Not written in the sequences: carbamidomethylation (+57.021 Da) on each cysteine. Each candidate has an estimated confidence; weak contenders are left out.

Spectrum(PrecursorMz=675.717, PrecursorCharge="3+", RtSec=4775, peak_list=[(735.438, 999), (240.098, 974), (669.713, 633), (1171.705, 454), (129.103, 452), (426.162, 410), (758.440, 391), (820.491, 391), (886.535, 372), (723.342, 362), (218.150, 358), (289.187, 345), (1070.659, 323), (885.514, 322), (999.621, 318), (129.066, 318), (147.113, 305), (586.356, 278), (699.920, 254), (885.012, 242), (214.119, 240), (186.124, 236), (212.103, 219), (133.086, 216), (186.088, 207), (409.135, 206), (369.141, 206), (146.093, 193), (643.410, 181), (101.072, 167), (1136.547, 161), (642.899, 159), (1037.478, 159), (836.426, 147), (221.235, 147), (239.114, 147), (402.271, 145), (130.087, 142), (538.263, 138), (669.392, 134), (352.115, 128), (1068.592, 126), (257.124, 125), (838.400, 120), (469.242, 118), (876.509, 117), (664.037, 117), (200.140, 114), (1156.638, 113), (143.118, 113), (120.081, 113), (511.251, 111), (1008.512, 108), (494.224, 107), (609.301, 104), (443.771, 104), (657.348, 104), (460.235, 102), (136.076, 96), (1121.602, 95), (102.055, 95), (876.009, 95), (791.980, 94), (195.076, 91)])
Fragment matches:
y14++ 735.438
b2-NH3 240.098
parent-H2O+++ 669.713
y11 1171.705
y1-H2O 129.103
b4-NH3 426.162
y7 758.440
y16++ 820.491
y8 886.535
b7-H2O 723.342
y2 218.150
y3 289.187
y10 1070.659
y17++ 13C 885.514
y9 999.621
y1 147.113
y11++ 586.356
y13++ 699.920
y17++ 885.012
internal AN 186.088
b3-NH3 369.141
y6 643.410
a1 101.072
y12++ 642.899
b8-H2O 836.426
b2-H2O 239.114
y4 402.271
y1-NH3 130.087
b5-H2O 538.263
b2 257.124
y17-H2O++ 13C 876.509
y2-H2O 200.140
b10-H2O 1008.512
b6-H2O 609.301
y8++ 443.771
b11-H2O 1121.602
imm E 102.055
y17-H2O++ 876.009
y15++ 791.980
Shortlist:
* QQEGIANITALKDQLLAAK (0.99)
PTMs: none; Formula: C88H153N25O29; Theoretical neutral mass: 2024.1266 Da; Protein: Spectrin alpha chain, non-erythrocytic 1 (SPTAN1, Q13813); Location: 2029-2047; Order not fixed by the main ion series: Q14-L15

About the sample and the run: Sample organism: Homo sapiens. The sample: material: kidney tissue; method: LC-MS/MS, Q Exactive HF. The data were collected using HCD fragmentation.